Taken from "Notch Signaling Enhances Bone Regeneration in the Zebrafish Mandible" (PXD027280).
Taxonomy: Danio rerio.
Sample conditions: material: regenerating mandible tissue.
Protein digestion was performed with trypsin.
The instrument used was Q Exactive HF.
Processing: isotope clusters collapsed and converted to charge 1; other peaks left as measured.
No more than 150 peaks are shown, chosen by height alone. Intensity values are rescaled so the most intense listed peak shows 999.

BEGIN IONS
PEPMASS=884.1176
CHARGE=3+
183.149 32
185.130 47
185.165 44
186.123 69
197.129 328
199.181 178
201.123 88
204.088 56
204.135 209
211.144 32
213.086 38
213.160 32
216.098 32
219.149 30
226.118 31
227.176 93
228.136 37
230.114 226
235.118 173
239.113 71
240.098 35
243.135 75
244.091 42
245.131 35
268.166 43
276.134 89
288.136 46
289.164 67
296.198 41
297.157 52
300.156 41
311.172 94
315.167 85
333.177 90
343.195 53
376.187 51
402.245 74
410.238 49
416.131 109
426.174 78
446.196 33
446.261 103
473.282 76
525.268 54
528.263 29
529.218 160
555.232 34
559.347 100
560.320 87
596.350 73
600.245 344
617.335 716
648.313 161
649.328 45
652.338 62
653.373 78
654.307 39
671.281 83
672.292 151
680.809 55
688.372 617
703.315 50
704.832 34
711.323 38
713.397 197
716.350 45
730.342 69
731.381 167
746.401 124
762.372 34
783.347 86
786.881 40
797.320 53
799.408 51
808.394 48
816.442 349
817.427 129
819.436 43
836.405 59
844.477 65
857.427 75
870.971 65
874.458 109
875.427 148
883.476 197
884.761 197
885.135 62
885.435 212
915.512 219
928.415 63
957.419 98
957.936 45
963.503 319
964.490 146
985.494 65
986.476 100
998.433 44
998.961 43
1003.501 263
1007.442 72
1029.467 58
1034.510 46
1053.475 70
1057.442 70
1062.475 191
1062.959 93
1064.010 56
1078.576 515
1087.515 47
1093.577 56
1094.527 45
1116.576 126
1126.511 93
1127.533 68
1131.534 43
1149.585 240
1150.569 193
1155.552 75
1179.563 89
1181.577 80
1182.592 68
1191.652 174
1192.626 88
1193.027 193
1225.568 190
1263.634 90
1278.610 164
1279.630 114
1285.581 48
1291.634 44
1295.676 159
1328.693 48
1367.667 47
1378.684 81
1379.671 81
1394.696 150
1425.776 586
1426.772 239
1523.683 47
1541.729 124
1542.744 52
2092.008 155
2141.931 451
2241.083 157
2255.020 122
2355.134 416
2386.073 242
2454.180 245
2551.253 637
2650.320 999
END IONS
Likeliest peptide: VPVNDEEQTNVPHIYAIGDILEGK (high, 99%)
Chemical formula: C117H184N30O40
Theoretical neutral mass: 2649.3286 Da
Mass error: +0.9 ppm
Explained intensity: 36%
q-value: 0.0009
Protein match: thioredoxin-disulfide reductase (NADPH) (txnrd3, A0A8M1PCD1)
Species: Danio rerio
Precursor neutral mass: 2649.331 Da
Order taken from the database: Q8-N10, P12-H13, G18-D19, G23-K24
Fragment ions: {"204.14": "y2", "333.18": "y3", "446.26": "y4", "559.35": "y5", "731.38": "y7", "844.48": "y8", "915.51": "y9", "1078.58": "y10", "1191.65": "y11", "1425.78": "y13", "713.40": "y13 2+", "2241.08": "y20", "2355.13": "y21", "2454.18": "y22", "2551.25": "y23", "197.13": "b2", "296.20": "b3", "410.24": "b4", "525.27": "b5", "654.31": "b6", "783.35": "b7", "1126.51": "b10", "1225.57": "b11", "730.34": "b13 2+", "786.88": "b14 2+", "2092.01": "b19", "186.12": "y2-H2O", "315.17": "y3-H2O", "1094.53": "b20-NH3 2+", "1150.57": "b21-H2O 2+", "2650.32": "p", "300.16": "internal LEG", "311.17": "internal PVN", "1426.77": "y13 M+1"}